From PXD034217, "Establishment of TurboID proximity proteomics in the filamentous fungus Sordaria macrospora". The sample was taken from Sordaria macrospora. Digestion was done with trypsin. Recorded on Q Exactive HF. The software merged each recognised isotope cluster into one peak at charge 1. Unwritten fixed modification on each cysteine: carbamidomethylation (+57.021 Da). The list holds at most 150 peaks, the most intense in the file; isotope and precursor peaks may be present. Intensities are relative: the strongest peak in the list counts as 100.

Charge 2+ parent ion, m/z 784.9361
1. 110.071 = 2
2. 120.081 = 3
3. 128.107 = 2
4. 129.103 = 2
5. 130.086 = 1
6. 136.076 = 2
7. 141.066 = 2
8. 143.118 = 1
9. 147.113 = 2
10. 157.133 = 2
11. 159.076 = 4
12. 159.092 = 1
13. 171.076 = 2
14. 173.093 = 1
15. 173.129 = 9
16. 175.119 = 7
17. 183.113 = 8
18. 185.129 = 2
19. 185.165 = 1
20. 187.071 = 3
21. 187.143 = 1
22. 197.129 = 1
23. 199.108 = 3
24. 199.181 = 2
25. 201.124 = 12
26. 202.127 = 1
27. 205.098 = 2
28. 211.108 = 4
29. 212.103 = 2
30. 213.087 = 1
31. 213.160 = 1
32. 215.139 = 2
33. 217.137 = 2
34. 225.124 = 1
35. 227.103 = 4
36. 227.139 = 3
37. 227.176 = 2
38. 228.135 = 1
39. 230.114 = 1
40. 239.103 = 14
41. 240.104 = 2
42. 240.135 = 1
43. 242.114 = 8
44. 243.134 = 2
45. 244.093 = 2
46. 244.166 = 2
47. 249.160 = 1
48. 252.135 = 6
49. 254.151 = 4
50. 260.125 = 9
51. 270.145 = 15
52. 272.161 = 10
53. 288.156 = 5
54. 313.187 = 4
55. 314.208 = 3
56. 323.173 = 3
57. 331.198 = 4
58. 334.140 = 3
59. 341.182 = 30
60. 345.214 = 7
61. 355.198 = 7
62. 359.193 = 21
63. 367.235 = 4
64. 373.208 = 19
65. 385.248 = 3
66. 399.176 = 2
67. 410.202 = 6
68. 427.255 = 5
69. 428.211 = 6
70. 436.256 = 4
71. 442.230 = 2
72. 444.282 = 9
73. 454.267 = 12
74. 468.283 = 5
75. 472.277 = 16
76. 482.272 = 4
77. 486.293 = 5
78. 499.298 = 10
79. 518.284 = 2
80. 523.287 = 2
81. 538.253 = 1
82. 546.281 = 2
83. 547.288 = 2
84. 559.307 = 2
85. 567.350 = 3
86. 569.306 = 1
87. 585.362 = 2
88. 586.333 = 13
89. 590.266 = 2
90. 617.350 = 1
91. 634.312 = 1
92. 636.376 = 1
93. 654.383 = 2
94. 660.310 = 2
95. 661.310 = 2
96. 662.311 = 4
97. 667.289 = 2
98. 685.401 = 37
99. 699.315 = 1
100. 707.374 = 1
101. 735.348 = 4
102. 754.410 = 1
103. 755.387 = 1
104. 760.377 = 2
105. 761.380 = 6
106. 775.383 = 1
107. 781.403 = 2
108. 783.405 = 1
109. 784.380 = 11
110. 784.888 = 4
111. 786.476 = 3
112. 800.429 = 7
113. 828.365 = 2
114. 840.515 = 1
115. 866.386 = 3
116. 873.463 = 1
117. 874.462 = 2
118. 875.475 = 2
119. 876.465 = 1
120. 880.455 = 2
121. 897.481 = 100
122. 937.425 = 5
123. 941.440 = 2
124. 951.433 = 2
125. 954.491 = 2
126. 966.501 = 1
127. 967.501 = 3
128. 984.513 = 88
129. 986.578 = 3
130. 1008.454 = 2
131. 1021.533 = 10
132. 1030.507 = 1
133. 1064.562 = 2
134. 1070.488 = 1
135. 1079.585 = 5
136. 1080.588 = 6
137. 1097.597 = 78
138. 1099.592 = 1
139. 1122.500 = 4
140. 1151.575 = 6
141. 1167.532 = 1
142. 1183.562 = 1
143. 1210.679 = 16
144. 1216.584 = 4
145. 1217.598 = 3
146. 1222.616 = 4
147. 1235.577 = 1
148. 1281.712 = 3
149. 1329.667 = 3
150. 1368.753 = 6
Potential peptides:
- VTSAILSPDVSPNLR	near certain, 99%
Error: +0.4 ppm | Share of listed intensity explained: 68% | Bonds covered: 11 of 14 | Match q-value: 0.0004 | Protein: D-3-phosphoglycerate dehydrogenase (SMACR_03452, A0A8S8ZXM4) | Protein's organism: Sordaria macrospora
Annotated peaks: internal SA-H2O = 141.066 | internal AI-CO = 157.133 | internal SA = 159.076 | a2 = 173.129 | y1 = 175.119 | b2-H2O = 183.113 | internal AI = 185.129 | internal IL-CO = 199.181 | b2 = 201.124 | b2 isotope = 202.127 | internal PN = 212.103 | internal PD = 213.087 | internal IL = 227.176 | internal NL = 228.135 | internal TSA-H2O = 242.114 | internal SAI-H2O = 254.151 | internal TSA = 260.125 | b3-H2O = 270.145 | internal SAI = 272.161 | b3 = 288.156 | internal ILS = 314.208 | a4 = 331.198 | b4-H2O = 341.182 | b4 = 359.193 | internal TSAI = 373.208 | internal SAIL = 385.248 | a5 = 444.282 | b5-H2O = 454.267 | b5 = 472.277 | y4-NH3 = 482.272 | y4 = 499.298 | b6-H2O = 567.350 | y5-NH3 = 569.306 | b6 = 585.362 | y5 = 586.333 | b7-H2O = 654.383 | y6 = 685.401 | y7 = 800.429 | y8-NH3 = 880.455 | y8 = 897.481 | y9-H2O = 966.501 | y9 = 984.513 | y10-H2O = 1079.585 | y10 = 1097.597 | y11 = 1210.679 | y12 = 1281.712 | y13 = 1368.753